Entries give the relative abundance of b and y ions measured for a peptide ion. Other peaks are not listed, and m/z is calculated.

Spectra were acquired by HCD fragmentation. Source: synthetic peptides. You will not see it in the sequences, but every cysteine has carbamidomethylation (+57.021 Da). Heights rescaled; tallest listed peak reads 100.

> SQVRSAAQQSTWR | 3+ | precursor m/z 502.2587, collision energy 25
175.119	6	y1
216.098	37	b2
275.143	1	y4²⁺
315.166	11	b3
339.172	6	y5²⁺
350.690	17	b7²⁺
361.198	13	y2
403.201	6	y6²⁺
414.720	34	b8²⁺
438.720	3	y7²⁺
462.246	26	y3
471.267	3	b4
478.749	19	b9²⁺
522.265	5	b10²⁺
549.278	100	y4
558.299	1	b5
595.805	15	y10²⁺
629.337	26	b6
645.339	65	y11²⁺
677.337	81	y5
700.374	64	b7
709.368	1	y12²⁺
805.395	13	y6
828.432	32	b8
876.432	3	y7
956.491	1	b9

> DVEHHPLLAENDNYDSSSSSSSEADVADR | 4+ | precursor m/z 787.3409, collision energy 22
175.119	12	y1
290.146	19	y2
323.661	5	y6²⁺
361.183	52	y3
388.183	7	y7²⁺
431.699	11	y8²⁺
460.251	28	y4
471.246	11	b8²⁺
475.215	6	y9²⁺
506.764	13	b9²⁺
518.731	11	y10²⁺
549.918	5	b14³⁺
562.247	8	y11²⁺
571.285	14	b10²⁺
575.278	77	y5
588.260	17	b15³⁺
617.271	22	b16³⁺
618.263	11	b5
628.307	10	b11²⁺
646.315	100	y6
649.279	7	y13²⁺
675.292	6	b18³⁺
685.820	12	b12²⁺
715.316	7	b6
742.842	42	b13²⁺
750.308	18	y15²⁺
775.358	63	y7
824.374	26	b14²⁺
834.349	7	b23³⁺
858.028	9	b24³⁺
862.390	78	y8
881.887	38	b15²⁺
925.403	20	b16²⁺
929.393	7	b26³⁺
949.422	45	y9
968.919	18	b17²⁺
1012.435	13	b18²⁺
1036.454	31	y10
1055.951	14	b19²⁺
1099.467	9	b20²⁺
1123.486	17	y11
1142.983	12	b21²⁺
1210.518	6	y12
1251.020	6	b23²⁺
1297.550	6	y13
1344.052	10	b25²⁺
1384.582	5	y14

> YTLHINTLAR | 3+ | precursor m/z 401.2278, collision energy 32
175.119	28	y1
246.156	28	y2
265.118	4	b2
359.240	16	y3
412.741	100	y7²⁺
460.288	20	y4
469.283	7	y8²⁺
515.261	4	b4
519.806	9	y9²⁺
574.331	66	y5
628.345	1	b5
687.415	65	y6
824.474	17	y7

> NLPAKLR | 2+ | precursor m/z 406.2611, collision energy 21
228.134	25	b2
292.698	61	y5²⁺
349.240	5	y6²⁺
416.298	1	y3
487.335	2	y4
584.388	100	y5

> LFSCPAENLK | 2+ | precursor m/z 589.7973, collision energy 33
147.113	5	y1
260.197	3	y2
261.160	29	b2
336.190	7	y6²⁺
348.192	6	b3
374.240	14	y3
416.205	7	y7²⁺
503.282	10	y4
574.320	7	y5
671.372	100	y6
831.403	16	y7
918.435	66	y8
1065.503	10	y9

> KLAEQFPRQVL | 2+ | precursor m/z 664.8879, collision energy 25
242.186	17	b2
313.223	9	b3
442.266	14	b4
549.806	15	b9²⁺
570.325	10	b5
599.341	100	b10²⁺
600.840	8	y10²⁺
612.383	46	y5
717.393	20	b6
759.451	35	y6
887.510	38	y7
1016.552	30	y8
1087.589	91	y9
1200.674	40	y10

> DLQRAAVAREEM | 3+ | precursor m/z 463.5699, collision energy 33
150.058	11	y1
229.118	6	b2
257.143	7	b4²⁺
292.661	5	b5²⁺
328.180	2	b6²⁺
491.283	2	b9²⁺
513.278	8	b4
516.766	13	y9²⁺
555.804	2	b10²⁺
564.245	6	y4
580.796	100	y10²⁺
584.315	11	b5
620.326	10	b11²⁺
635.282	40	y5
637.338	7	y11²⁺
655.352	20	b6
734.350	23	y6
754.421	2	b7
805.387	5	y7
876.424	4	y8

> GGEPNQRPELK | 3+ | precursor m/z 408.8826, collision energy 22
115.050	10	b2
147.113	1	y1
244.093	5	b3
260.197	4	y2
442.751	3	y7²⁺
486.292	2	y4
491.277	100	y8²⁺
555.799	8	y9²⁺
584.309	1	y10²⁺

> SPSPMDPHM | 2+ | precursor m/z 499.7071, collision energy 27
150.058	4	y1
185.092	40	b2
272.124	19	b3
287.117	14	y2
364.149	24	y6²⁺
369.177	1	b4
384.170	100	y3
407.665	16	y7²⁺
425.182	4	b8²⁺
456.191	15	y8²⁺
500.217	9	b5
615.244	33	b6
630.237	10	y5
727.290	59	y6
814.322	37	y7
911.375	2	y8

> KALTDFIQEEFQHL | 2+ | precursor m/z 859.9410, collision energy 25
200.139	11	b2
269.161	84	y2
313.223	19	b3
397.219	12	y3
414.271	12	b4
529.298	31	b5
544.288	22	y4
588.301	3	b10²⁺
673.330	16	y5
676.366	14	b6
703.833	1	y11²⁺
725.864	2	b12²⁺
760.375	6	y12²⁺
789.451	30	b7
794.394	100	b13²⁺
795.894	7	y13²⁺
802.373	18	y6
917.509	11	b8
930.432	26	y7
1043.516	14	y8
1046.552	10	b9
1175.594	11	b10
1190.584	16	y9
1305.611	6	y10
1322.663	4	b11
1406.659	2	y11